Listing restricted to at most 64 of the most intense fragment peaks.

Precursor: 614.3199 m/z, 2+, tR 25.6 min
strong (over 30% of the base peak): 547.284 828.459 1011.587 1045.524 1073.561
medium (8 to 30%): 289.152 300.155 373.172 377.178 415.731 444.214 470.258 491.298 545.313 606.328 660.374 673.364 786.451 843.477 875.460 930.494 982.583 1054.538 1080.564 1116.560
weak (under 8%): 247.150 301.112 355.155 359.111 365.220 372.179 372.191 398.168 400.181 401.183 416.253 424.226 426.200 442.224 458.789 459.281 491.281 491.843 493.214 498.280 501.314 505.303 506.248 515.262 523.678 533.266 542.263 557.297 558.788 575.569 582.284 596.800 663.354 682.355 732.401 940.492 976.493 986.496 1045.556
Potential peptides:
1. VGDQPAIGLSDR	high
Precursor error: -0.2 ppm; Matched intensity: 23%; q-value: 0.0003; Source protein: tRNA uridine 5-carboxymethylaminomethyl modification enzyme MnmG (mnmG, B8GW33); Protein positions: 173-184; Species: Caulobacter vibrioides; Neutral mass: 1226.625 Da
What each peak is: 377.178: y3, 547.284: y5, 660.374: y6, 828.459: y8, 400.181: b4, 372.191: a4, 373.172: internal-GLSD, 398.168: internal-GDQP

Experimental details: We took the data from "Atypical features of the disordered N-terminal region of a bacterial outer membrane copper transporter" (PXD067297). The sample is from Caulobacter vibrioides NA1000. Sample conditions: strain: NA1000; medium: PYE. The protein sample was treated with trypsin for digestion. Instrument used: timsTOF Pro.